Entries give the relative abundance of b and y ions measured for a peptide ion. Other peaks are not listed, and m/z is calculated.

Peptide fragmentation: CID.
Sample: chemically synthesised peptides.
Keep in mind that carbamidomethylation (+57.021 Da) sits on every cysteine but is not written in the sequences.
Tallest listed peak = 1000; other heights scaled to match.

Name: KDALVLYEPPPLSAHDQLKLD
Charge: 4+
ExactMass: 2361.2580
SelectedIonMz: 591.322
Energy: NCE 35
ms2:
  188.116: 1  # y3^2
  244.129: 4  # b2
  247.129: 2  # y2
  264.163: 1  # b5^2
  315.166: 2  # b3
  320.705: 7  # b6^2
  366.200: 1  # y6^2
  375.224: 1  # y3
  380.540: 1  # y10^3
  402.237: 47  # b7^2
  412.891: 5  # y11^3
  428.250: 18  # b4
  434.730: 3  # y7^2
  445.242: 66  # y12^3
  466.758: 84  # b8^2
  470.248: 4  # y8^2
  477.593: 1000  # y13^3
  488.308: 4  # y4
  513.764: 8  # y9^2
  515.284: 48  # b9^2
  520.607: 32  # y14^3
  527.319: 97  # b5
  563.811: 29  # b10^2
  570.306: 13  # y10^2
  574.961: 70  # y15^3
  582.974: 18  # b16^3
  612.656: 29  # y16^3
  616.366: 3  # y5
  618.833: 37  # y11^2
  640.403: 162  # b6
  645.679: 6  # y17^3
  667.359: 142  # y12^2
  683.374: 2  # y18^3
  706.053: 8  # b19^3
  707.053: 8  # y19^3
  712.395: 2  # b13^2
  715.886: 989  # y13^2
  731.393: 2  # y6
  743.747: 6  # b20^3
  745.395: 8  # y20^3
  780.407: 106  # y14^2
  803.466: 70  # b7
  816.443: 2  # b15^2
  861.938: 55  # y15^2
  873.957: 1  # b16^2
  918.481: 4  # y16^2
  932.509: 177  # b8
  937.986: 1  # b17^2
  939.489: 1  # y8
  1024.557: 1  # y18^2
  1026.521: 1  # y9
  1029.562: 2  # b9
  1058.575: 1  # b19^2
  1060.075: 1  # y19^2

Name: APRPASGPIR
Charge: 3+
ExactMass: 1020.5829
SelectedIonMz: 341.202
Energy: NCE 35
ms2:
  144.605: 1  # y2^2
  163.103: 5  # b3^2
  169.097: 56  # b2
  175.119: 61  # y1
  193.132: 415  # y3^2
  211.629: 32  # b4^2
  221.642: 309  # y4^2
  247.148: 229  # b5^2
  265.158: 233  # y5^2
  288.203: 104  # y2
  290.664: 317  # b6^2
  319.174: 457  # b7^2
  325.198: 66  # b3
  349.203: 28  # y7^2
  367.701: 35  # b8^2
  385.256: 554  # y3
  422.251: 19  # b4
  424.243: 19  # b9^2
  427.254: 391  # y8^2
  442.277: 290  # y4
  475.780: 1000  # y9^2
  493.288: 210  # b5
  529.309: 128  # y5
  580.320: 111  # b6
  600.346: 8  # y6
  637.342: 92  # b7
  697.399: 2  # y7

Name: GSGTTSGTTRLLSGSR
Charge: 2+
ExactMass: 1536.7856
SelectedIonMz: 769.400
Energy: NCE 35
ms2:
  262.151: 34  # y2
  303.130: 35  # b4
  319.172: 143  # y3
  404.178: 43  # b5
  406.204: 501  # y4
  445.264: 112  # y8^2
  491.210: 64  # b6
  510.259: 19  # b11^2
  519.289: 347  # y5
  524.299: 302  # y10^2
  566.801: 52  # b12^2
  567.815: 322  # y11^2
  610.318: 203  # b13^2
  618.339: 214  # y12^2
  632.373: 776  # y6
  649.279: 222  # b8
  668.863: 253  # y13^2
  682.344: 176  # b15^2
  697.373: 490  # y14^2
  740.889: 711  # y15^2
  750.326: 172  # b9
  788.474: 32  # y7
  889.521: 136  # y8
  906.428: 405  # b10
  990.569: 52  # y9
  1019.512: 182  # b11
  1047.591: 64  # y10
  1132.596: 1000  # b12
  1134.623: 81  # y11
  1219.628: 462  # b13
  1235.670: 45  # y12
  1276.649: 202  # b14
  1336.718: 22  # y13
  1363.681: 489  # b15

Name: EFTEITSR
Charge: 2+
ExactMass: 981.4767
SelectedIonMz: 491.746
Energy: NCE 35
ms2:
  175.119: 16  # y1
  262.151: 195  # y2
  277.118: 47  # b2
  303.166: 3  # y5^2
  353.690: 119  # y6^2
  363.199: 1000  # y3
  378.166: 12  # b3
  427.224: 5  # y7^2
  476.283: 509  # y4
  507.209: 12  # b4
  605.325: 150  # y5
  620.293: 22  # b5
  706.373: 157  # y6
  721.340: 12  # b6
  808.372: 3  # b7
  853.441: 1  # y7

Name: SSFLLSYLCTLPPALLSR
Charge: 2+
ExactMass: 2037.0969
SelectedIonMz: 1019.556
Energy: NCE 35
ms2:
  322.140: 3  # b3
  375.235: 24  # y3
  435.224: 10  # b4
  484.300: 5  # y9^2
  488.319: 36  # y4
  548.308: 9  # b5
  564.316: 2  # y10^2
  635.340: 22  # b6
  656.409: 23  # y6
  702.389: 35  # y12^2
  753.462: 1000  # y7
  798.403: 31  # b7
  802.447: 19  # y14^2
  858.990: 31  # y15^2
  866.546: 87  # y8
  911.487: 31  # b8
  932.524: 37  # y16^2
  967.594: 62  # y9
  1071.518: 32  # b9
  1127.624: 87  # y10
  1172.566: 31  # b10
  1240.708: 71  # y11
  1285.650: 195  # b11
  1382.702: 11  # b12
  1403.771: 25  # y12
  1490.804: 24  # y13
  1550.792: 14  # b14
  1603.888: 3  # y14
  1663.876: 9  # b15
  1776.960: 25  # b16
  1863.992: 15  # b17
  1864.040: 15  # y16

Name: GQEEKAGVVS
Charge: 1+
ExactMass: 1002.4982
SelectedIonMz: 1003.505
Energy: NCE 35
ms2:
  315.130: 10  # b3
  432.245: 2  # y5
  444.173: 62  # b4
  560.340: 49  # y6
  572.267: 88  # b5
  643.305: 219  # b6
  689.383: 65  # y7
  700.326: 73  # b7
  799.394: 852  # b8
  818.425: 26  # y8
  898.463: 1000  # b9